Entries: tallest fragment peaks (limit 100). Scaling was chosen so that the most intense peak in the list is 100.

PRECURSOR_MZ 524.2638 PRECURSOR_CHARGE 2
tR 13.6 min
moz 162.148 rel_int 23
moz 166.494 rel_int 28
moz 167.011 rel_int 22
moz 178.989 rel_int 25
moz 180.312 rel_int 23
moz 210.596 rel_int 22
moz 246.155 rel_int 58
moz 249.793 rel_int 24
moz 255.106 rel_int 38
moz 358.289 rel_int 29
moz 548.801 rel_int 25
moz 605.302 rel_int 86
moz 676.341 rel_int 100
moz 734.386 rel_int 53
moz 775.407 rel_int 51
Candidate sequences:
1) NGTVAPFDAR, probability 0.90
Modified residues: none; Molecular formula: C45H70N14O15; Monoisotopic mass: 1046.5145 Da; Precursor error: -1.4 ppm; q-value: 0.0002; From protein: Anaerobic ribonucleoside triphosphate reductase (CPZ25_018590, A0A4V1GMG8); Protein's organism: Eubacterium maltosivorans; Order not fixed by the main ion series: N1-T3, P6-D8, A9-R10
Peak annotations: y2 (246.16), y5 (605.30), y6 (676.34), y7 (775.41), b3-H2O (255.11)

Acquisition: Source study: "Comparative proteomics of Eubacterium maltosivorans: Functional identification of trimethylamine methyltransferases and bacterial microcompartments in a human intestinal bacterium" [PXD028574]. Sample source (organism): Eubacterium maltosivorans. Cell pellets were sonicated, reduced (DTT), denatured (urea), alkylated (acrylamide), cleaned up by PAC on speedbeads, trypsin-digested overnight; peptides analysed by nanoLC-MS/MS on an Orbitrap Exploris 480. Proteolysis: trypsin. The mass spectrometer used was Orbitrap Exploris 480, with HCD as the fragmentation method.